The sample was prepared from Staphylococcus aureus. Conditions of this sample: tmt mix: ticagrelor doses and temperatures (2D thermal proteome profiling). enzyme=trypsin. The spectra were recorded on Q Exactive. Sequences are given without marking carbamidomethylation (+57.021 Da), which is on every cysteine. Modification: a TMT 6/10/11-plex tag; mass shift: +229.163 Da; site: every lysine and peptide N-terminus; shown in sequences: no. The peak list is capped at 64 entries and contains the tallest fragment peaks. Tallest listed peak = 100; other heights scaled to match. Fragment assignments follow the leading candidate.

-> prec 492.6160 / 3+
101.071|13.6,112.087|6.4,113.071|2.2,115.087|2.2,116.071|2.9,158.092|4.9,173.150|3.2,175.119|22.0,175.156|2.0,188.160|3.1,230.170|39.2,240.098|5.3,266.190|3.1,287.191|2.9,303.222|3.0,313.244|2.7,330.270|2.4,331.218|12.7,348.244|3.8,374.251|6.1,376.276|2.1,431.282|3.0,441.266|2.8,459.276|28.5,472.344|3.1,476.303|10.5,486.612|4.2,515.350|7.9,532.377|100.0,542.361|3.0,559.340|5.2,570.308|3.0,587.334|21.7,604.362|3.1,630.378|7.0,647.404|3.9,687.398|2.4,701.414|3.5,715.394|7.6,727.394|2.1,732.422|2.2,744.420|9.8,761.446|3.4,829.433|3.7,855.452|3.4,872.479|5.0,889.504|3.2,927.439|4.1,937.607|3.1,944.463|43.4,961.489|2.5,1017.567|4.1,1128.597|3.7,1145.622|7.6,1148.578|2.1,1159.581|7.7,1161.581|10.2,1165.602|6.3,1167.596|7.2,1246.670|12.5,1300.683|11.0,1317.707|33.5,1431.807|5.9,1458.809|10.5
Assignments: y2 (532.377), b6 (944.463), intact tag (230.170), b2 (459.276), y1 (175.119), b3 (587.334), imm. Q (101.071), b1 (331.218), y4-NH3 (744.420), y2-NH3 (515.350), y7 (1145.622), b4 (715.394), y3-NH3 (630.378), imm. R-NH3 (112.087), a3 (559.340), y5-NH3 (872.479), y1-NH3 (158.092), prec-H2O+++ (486.612), y6 (1017.567), b6-NH3 (927.439), y3 (647.404), b5 (829.433), y7-NH3 (1128.597), y4 (761.446), y5 (889.504), b3-NH3 (570.308), a1 (303.222), a2 (431.282), b2-H2O (441.266), a4 (687.398)
Sequence: TQQQNDKR (0.99)
Modifications: only the fixed ones; Molecular formula: C55[13C]8H108N18[15N]2O20; Bonds covered: 7 of 7; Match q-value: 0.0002; Neutral mass: 1474.826 Da; Order not fixed by the main ion series: none